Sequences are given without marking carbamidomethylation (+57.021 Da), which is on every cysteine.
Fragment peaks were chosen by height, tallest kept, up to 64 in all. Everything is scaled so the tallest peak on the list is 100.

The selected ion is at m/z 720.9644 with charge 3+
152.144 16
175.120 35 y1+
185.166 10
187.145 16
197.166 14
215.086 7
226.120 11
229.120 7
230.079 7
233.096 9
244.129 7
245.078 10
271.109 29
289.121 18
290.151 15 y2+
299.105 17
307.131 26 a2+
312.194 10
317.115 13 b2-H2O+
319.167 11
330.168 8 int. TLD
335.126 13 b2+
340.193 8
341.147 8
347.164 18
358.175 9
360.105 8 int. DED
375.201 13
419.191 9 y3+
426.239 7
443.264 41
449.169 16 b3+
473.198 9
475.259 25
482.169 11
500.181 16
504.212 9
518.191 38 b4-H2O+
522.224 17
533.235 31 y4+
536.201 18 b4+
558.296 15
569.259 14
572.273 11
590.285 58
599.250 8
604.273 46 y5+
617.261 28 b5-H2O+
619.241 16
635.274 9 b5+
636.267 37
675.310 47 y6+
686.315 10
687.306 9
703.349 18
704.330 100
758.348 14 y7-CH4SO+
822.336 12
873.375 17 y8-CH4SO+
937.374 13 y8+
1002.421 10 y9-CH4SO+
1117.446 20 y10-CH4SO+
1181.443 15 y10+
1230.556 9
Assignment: (ac)-EYNSVMTLDEDM(ox)AANEDR (0.90)
Calculated mass: 2159.8623 Da; Error: +4.2 ppm; Matched intensity: 39%; Bond coverage: 12 of 17; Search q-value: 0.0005; Measured neutral mass: 2159.871 Da

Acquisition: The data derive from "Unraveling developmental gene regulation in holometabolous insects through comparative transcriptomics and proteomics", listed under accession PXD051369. Source organism: Bombyx mori. Protease for the digest: trypsin. Instrument: Orbitrap Exploris 480; fragmentation: HCD.